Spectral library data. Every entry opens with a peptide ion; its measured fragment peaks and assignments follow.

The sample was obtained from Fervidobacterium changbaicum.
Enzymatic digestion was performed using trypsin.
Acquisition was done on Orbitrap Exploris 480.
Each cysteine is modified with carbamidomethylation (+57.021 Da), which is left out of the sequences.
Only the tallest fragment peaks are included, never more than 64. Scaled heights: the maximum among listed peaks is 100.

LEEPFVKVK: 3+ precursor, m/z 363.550
120.08 87 F immonium
127.01 6
129.07 10
129.10 100 y1-H2O
130.09 21 y1-NH3
136.08 19
142.80 6
143.12 16
147.11 43 y1
149.02 12
167.08 8
170.12 6
171.11 9
173.13 10
174.05 8
175.12 22
181.10 16
183.15 13
185.16 85
195.08 20
201.12 6
207.11 24
209.09 9
213.09 22
213.16 31
215.14 48 a2
217.13 35
219.15 8
226.12 9
226.54 42
226.57 38
228.17 23 y2-H2O
231.10 47
241.08 24
243.13 25 b2
244.16 16
245.13 28
246.18 28 y2
251.05 21
259.09 17
275.64 7
301.19 29
344.20 20 internal-PFV
350.23 18
359.24 88 y6++
374.28 35 y3
385.25 8
400.25 11
414.75 22 y7-H2O++
416.26 16
472.29 12 internal-PFVK
473.34 20 y4
479.27 10 y8-H2O++
480.25 15
513.34 63
515.34 23
571.36 12 internal-PFVKV
612.41 21
620.41 37 y5
627.32 9
717.46 60 y6
719.49 8
874.36 7
Certainty: 0.99

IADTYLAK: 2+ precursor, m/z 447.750
120.08 20
127.09 6
129.10 29 y1-H2O
129.11 4
130.09 8 y1-NH3
131.08 8
136.08 34 Y immonium
140.07 3
143.12 4
145.06 8
147.11 14 y1
149.02 33
149.04 16
150.05 6
157.13 18 a2
159.08 11
167.03 4
167.06 14
169.05 8
173.13 3
175.09 4
175.12 14
178.05 3
185.09 4
185.13 8 b2
187.07 5
216.10 3
217.13 4
218.15 5 y2
223.06 6
225.04 4
226.53 16
226.57 21
227.04 4
267.77 3
270.11 3 internal-ADT-H2O
276.10 4
288.12 4 internal-ADT
326.98 3
331.23 8 y3
341.02 3
343.01 24
345.23 4
359.03 22
360.03 23
360.23 7
361.03 100
362.13 8 internal-DTY-H2O
378.21 4
380.15 5 internal-DTY
423.19 4
431.08 6
431.20 3
473.32 9
536.28 4
545.32 3
595.35 6 y5
597.23 3
620.39 13
644.79 3
710.38 13 y6
737.40 6
781.41 28 y7
783.45 6
Certainty: 0.99

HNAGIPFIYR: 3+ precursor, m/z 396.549
120.08 35 F immonium
129.10 19
133.04 13
136.08 16 Y immonium
143.12 8
147.11 14
156.08 21
157.13 65
158.09 8 y1-NH3
159.09 19
169.10 12
175.12 35 y1
178.13 7
179.52 5
183.15 6
185.13 30
186.09 12 internal-NA
187.14 13
199.91 5
206.09 6
207.09 8
208.95 11
214.12 10
217.13 33 internal-PF-CO
224.72 6
226.54 56
226.58 7
227.17 7
233.16 6
242.18 5
243.11 10 internal-NAG
245.13 20 internal-PF
246.13 11
249.16 7
252.04 6
252.11 37 b2
255.15 7
258.12 13
260.20 24
282.18 7
295.14 7
305.14 10 b3-H2O
320.17 7 y2-H2O
320.92 7
321.15 19 y2-NH3
323.15 15 b3
327.14 7
338.18 22 y2
347.12 18
348.20 26 y5++
380.17 78 b4
418.15 23
420.23 44
451.26 69 y3
465.26 25 a5
493.25 58 b5
561.28 6
579.31 11
598.33 100 y4
606.31 60
608.30 8
677.34 90
695.38 49 y5
1213.10 5
Certainty: 0.99

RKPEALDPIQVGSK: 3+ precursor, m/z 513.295
120.08 26
129.10 100 y1-H2O
130.09 16 y1-NH3
132.10 12
136.08 47
143.12 7
147.08 17
147.11 51 y1
157.06 9
157.13 12 internal-AL-CO
159.08 10
175.07 10
175.12 25
183.15 24 internal-PI-CO
185.13 9 internal-AL
189.87 7
201.12 21
211.14 10 internal-PI
216.10 9
226.12 15
226.53 47
226.57 74
229.16 11
233.15 13
234.15 11 y2
246.18 17
258.15 12
276.16 11
277.68 36
282.67 8 b5-H2O++
291.17 17 y3
291.67 27 b5++
325.21 8
325.70 8
334.22 70
339.20 32 b6-H2O++
364.72 43 y7++
375.22 15
390.24 38 y4
391.73 10
405.73 25 b7++
438.27 10 internal-PIQV
486.24 12
500.28 16 y5-H2O
501.27 23 y5-NH3
511.30 25 b4
518.30 28 y5
554.34 15 a5
582.33 32 b5
620.28 8
626.33 9
631.37 27 y6
667.41 10
695.42 12 b6
697.36 22
728.43 85 y7
782.46 31 a7
785.33 29
810.44 44 b7
843.46 27 y8
881.54 9
887.71 9
913.42 10
Certainty: 0.99